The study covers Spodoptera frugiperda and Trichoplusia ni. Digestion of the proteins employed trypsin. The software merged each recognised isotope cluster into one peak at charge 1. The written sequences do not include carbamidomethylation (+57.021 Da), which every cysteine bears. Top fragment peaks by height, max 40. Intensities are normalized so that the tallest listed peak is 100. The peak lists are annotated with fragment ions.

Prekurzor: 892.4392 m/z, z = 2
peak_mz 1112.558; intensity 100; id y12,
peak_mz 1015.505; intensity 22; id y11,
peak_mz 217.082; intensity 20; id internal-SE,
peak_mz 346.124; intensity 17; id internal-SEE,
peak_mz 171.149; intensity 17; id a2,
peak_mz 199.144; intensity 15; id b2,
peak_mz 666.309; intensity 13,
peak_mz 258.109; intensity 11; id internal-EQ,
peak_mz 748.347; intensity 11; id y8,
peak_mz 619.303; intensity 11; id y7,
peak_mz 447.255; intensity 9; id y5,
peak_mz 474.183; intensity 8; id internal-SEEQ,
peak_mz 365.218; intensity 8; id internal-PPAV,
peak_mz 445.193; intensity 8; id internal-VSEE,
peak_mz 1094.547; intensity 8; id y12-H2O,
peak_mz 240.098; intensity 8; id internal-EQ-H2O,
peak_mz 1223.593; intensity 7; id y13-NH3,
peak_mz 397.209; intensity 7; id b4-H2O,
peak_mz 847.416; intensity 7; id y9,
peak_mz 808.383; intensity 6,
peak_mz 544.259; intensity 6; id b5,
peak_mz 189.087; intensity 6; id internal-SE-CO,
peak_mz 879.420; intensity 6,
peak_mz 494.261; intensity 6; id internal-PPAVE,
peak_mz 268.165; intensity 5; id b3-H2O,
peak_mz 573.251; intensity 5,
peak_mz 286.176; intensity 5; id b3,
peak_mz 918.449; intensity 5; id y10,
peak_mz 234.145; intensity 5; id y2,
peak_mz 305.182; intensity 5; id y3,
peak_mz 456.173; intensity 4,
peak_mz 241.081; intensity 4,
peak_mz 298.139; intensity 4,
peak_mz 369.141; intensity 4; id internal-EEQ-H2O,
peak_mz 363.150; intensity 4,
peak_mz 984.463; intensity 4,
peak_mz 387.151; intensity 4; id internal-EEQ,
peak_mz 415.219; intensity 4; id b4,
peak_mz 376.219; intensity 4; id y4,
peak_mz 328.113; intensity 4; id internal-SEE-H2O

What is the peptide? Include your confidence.
  VVSEEQPPAVEGDAAASK | secure

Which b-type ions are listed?
b2, b3, b4 and b5.

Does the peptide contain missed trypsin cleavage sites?
Missed cleavages: none.

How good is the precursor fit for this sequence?
Theory gives m/z 892.4391; the error is then +0.2 ppm.

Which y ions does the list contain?
y2, y3, y4, y5, y7, y8, y9, y10, y11 and y12.